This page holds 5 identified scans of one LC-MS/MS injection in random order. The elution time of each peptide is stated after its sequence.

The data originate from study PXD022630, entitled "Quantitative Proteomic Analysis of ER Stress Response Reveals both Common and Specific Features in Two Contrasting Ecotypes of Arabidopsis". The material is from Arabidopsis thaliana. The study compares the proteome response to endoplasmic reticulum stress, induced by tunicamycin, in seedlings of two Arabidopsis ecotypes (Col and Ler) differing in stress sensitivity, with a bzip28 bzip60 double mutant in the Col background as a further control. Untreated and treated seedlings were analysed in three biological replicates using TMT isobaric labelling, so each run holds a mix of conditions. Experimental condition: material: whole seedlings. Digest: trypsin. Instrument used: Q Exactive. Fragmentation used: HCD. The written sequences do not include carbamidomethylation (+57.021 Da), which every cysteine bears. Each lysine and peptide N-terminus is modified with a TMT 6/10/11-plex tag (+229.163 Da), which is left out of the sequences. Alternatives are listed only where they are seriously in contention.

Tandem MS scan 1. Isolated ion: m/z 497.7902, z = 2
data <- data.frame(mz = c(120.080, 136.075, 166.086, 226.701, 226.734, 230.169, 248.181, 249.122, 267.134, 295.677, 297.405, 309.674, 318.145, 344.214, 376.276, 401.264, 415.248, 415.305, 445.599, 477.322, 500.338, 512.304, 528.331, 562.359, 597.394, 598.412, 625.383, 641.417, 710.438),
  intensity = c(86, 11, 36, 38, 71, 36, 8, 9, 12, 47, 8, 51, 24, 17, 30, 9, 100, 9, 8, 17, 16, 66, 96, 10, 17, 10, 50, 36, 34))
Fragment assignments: 166.086: y_1 +F, 267.134: y_2 +T, 344.214: b_1 +N, 415.248: b_2 +A, 528.331: b_3 +L, 641.417: b_4 +L, 249.122: y_2-H2O, 710.438: b_5-H2O, 500.338: a_3, 120.080: Imm-F, 230.169: intact tag
Interpretation: NALLSTF (confidence 0.99)
RT (min): 37.0

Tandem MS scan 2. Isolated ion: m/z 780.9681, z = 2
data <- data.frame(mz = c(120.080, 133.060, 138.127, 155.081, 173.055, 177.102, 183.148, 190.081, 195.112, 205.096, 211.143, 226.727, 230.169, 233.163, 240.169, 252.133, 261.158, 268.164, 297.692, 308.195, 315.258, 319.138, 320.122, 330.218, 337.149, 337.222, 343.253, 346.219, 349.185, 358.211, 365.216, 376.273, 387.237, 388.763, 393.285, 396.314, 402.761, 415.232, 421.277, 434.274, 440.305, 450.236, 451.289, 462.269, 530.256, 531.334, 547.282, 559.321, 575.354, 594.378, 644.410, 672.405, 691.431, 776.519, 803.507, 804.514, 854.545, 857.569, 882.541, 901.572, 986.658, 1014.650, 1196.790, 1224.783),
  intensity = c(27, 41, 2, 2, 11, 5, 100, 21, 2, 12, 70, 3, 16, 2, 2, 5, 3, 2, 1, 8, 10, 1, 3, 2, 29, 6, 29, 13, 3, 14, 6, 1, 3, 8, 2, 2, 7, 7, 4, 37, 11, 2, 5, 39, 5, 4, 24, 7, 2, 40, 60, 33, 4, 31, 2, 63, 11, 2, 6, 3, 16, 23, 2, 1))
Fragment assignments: 133.060: y_1 +N, 190.081: y_2 +G, 337.149: y_3 +F, 450.236: y_4 +I, 547.282: y_5 +P, 343.253: b_1 +L, 440.305: b_2 +P, 594.378: b_4 +PG, 691.431: b_5 +P, 804.514: b_6 +I, 901.572: b_7 +P, 1014.650: b_8 +I, 1224.783: b_10 +PI, 173.055: y_2-NH3, 319.138: y_3-H2O, 320.122: y_3-NH3, 530.256: y_5-NH3, 315.258: a_1, 776.519: a_6, 986.658: a_8, 1196.790: a_10, 252.133: internal PPG, 268.164: internal GPI, 308.195: internal PIP, 349.185: internal PPGP, 358.211: internal PIF, 365.216: internal PGPI, 415.232: internal PIFG, 421.277: internal PIPI, 462.269: internal PPGPI, 559.321: internal PPGPIP, 575.354: internal PGPIPI, 120.080: Imm-F, 230.169: intact tag
Interpretation: LPPGPIPIPIFGN (confidence 0.99)
RT (min): 58.4

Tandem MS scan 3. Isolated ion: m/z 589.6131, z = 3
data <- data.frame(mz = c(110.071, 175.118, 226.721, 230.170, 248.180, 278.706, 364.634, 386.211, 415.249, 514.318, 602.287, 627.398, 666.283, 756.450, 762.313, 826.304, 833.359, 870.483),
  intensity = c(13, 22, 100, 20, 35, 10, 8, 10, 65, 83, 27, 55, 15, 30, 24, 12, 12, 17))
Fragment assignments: 175.118: y_1 +R, 666.283: y_6, 826.304: y_7 +C, 415.249: b_2 +NA, 514.318: b_3 +V, 627.398: b_4 +L, 756.450: b_5 +E, 870.483: b_6 +N, 386.211: y_4-CH4SO, 602.287: y_6-CH4SO, 762.313: y_7-CH4SO, 833.359: y_8-CH4SO, 230.170: intact tag
Interpretation: NAVLENACSEM[+15.9949]GAR (confidence 0.99)
RT (min): 10.3

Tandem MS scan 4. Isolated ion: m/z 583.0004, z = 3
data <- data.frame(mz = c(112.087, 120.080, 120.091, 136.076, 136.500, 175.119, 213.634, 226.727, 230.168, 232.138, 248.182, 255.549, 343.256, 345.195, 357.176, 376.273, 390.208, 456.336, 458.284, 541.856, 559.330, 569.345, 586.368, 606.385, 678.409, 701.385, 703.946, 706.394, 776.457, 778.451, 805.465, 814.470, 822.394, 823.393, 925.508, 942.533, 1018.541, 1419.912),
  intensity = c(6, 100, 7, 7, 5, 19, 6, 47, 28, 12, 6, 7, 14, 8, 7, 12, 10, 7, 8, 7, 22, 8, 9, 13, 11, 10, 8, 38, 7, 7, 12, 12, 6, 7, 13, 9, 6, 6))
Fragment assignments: 175.119: y_1 +R, 232.138: y_2 +G, 586.368: y_5 +QLI, 701.385: y_6 +N[+0.9840], 814.470: y_7 +L, 942.533: y_8 +Q, 345.195: b_1 +D, 458.284: b_2 +L, 559.330: b_3 +T, 706.394: b_4 +F, 805.465: b_5 +V, 569.345: y_5-NH3, 925.508: y_8-NH3, 678.409: a_4, 357.176: internal QLN[+0.9840], 112.087: Imm-R-NH3, 120.080: Imm-F, 230.168: intact tag
Interpretation: DLTFVQLN[+0.9840]QLIGR (confidence 0.98)
RT (min): 48.3

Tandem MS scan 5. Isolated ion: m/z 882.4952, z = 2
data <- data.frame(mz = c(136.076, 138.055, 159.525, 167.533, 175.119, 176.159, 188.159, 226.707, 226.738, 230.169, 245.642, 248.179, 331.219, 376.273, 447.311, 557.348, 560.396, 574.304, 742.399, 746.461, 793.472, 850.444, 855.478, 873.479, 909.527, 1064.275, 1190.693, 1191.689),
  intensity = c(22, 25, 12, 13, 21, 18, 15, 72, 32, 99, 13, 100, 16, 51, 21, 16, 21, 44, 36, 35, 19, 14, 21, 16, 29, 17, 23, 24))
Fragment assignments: 376.273: y_1 +K, 447.311: y_2 +A, 560.396: y_3 +L, 746.461: y_5 +GE, 909.527: y_6 +Y, 1190.693: y_9 +PAL, 574.304: b_3 +ETN, 742.399: b_5 +PA, 855.478: b_6 +L, 331.219: a_1, 136.076: Imm-Y, 230.169: intact tag, 1191.689: y_9 iso1
Interpretation: ETNPALYGELAK (confidence 0.98)
RT (min): 26.2